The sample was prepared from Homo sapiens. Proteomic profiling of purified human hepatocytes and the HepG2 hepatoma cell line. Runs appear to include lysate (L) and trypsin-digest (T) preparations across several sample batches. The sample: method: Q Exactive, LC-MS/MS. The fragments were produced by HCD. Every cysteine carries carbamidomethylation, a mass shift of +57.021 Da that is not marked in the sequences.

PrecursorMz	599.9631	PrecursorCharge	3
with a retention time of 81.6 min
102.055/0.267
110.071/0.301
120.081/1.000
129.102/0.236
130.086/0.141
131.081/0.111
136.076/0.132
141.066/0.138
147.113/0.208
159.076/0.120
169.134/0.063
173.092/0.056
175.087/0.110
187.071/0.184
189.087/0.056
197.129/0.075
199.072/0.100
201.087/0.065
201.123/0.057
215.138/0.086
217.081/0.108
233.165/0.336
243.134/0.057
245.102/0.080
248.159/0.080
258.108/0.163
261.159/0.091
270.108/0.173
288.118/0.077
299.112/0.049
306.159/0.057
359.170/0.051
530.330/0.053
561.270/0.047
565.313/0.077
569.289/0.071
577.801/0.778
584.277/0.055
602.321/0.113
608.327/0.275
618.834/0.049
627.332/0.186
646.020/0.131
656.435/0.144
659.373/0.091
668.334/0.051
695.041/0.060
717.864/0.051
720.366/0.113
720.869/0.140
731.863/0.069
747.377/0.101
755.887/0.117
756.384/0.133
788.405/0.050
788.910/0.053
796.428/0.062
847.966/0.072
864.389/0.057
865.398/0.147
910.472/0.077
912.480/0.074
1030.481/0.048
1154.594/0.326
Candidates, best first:
  ASEAGEVPFNHEILRE: very high
Molecular formula: C78H120N22O27 | Matched intensity: 63% | From protein: COP9 signalosome complex subunit 6 (COPS6, Q7L5N1) | Location: 244-259 | Measured neutral mass: 1796.867 Da
Fragment matches:
m/z 102.06: imm E
m/z 110.07: imm H
m/z 120.08: imm F
m/z 131.08: a2+
m/z 141.07: b2-H2O+
m/z 159.08: b2+
m/z 169.13: int(VP-CO)
m/z 173.09: int(EA-CO)
m/z 187.07: int(GE)
m/z 189.09: int(SE-CO)
m/z 197.13: int(VP)
m/z 199.07: int(SE-H2O)
m/z 201.09: int(EA)
m/z 215.14: int(EI-CO)
m/z 217.08: int(SE)
m/z 243.13: int(EI)
m/z 258.11: int(EAG)
m/z 270.11: b3-H2O+
m/z 288.12: b3+
m/z 359.17: int(PFN)
m/z 530.33: y4+
m/z 569.29: y9-NH3++
m/z 577.80: y9++
m/z 627.33: y10++
m/z 659.37: y5+
m/z 720.37: y12++
m/z 720.87: y12++ M+1
m/z 747.38: y13-NH3++
m/z 755.89: y13++
m/z 756.38: y13++ M+1
m/z 796.43: y6+
m/z 910.47: y7+
m/z 1154.59: y9+